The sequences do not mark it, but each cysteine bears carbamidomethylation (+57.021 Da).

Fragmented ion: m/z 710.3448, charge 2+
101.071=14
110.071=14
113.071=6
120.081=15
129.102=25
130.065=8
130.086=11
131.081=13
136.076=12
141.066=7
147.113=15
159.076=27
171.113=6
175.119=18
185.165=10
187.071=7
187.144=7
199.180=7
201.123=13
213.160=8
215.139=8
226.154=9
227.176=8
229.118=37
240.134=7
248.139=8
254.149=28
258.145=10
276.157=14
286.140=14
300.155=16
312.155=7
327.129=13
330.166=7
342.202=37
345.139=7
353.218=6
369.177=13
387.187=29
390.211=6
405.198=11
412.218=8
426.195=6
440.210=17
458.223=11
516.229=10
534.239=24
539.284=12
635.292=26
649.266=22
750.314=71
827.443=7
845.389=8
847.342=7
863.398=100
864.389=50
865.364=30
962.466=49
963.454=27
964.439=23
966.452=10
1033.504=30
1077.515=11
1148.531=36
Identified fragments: y1-H2O at 129.102, y1-NH3 at 130.086, a2 at 131.081, b2-H2O at 141.066, y1 at 147.113, b2 at 159.076, internal AV at 171.113, internal VL-CO at 185.165, internal DA at 187.071, internal TL-CO at 187.144, internal LD-CO at 201.123, internal VL at 213.160, internal TL at 215.139, internal LD at 229.118, b3-H2O at 254.149, y2-H2O at 258.145, y2 at 276.157, internal DAV at 286.140, internal LDA at 300.155, internal TLD-H2O at 312.155, internal TLD at 330.166, b4-H2O at 369.177, b4 at 387.187, y3 at 405.198, b5-H2O at 440.210, b5 at 458.223, y4-H2O at 516.229, y4 at 534.239, b6-H2O at 539.284, y5 at 649.266, y6 at 750.314, y7-H2O at 845.389, y7 at 863.398, y8 at 962.466, y9 at 1033.504, y10 at 1148.531
Best match: GTLDAVLTDEEEK (confidence 99%)
PTMs: none | Chemical formula: C59H98N14O26 | Monoisotopic mass: 1418.6777 Da | Precursor mass error: -1.8 ppm | Matched intensity: 65% | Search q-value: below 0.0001 | Protein match: eEF1A lysine and N-terminal methyltransferase (METTL13, Q8N6R0) | Location: 122-134 | Measured neutral mass: 1418.675 Da

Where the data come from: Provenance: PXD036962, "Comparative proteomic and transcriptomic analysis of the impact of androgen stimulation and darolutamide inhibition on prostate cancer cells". organism=Homo sapiens. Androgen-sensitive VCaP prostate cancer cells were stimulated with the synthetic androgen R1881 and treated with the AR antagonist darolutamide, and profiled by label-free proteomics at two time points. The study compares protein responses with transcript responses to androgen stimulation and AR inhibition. Recorded for this sample: strain: VCaP; material: prostate cancer cell line. For digestion, trypsin was used. Spectra were acquired by HCD fragmentation; the instrument was Q Exactive Plus.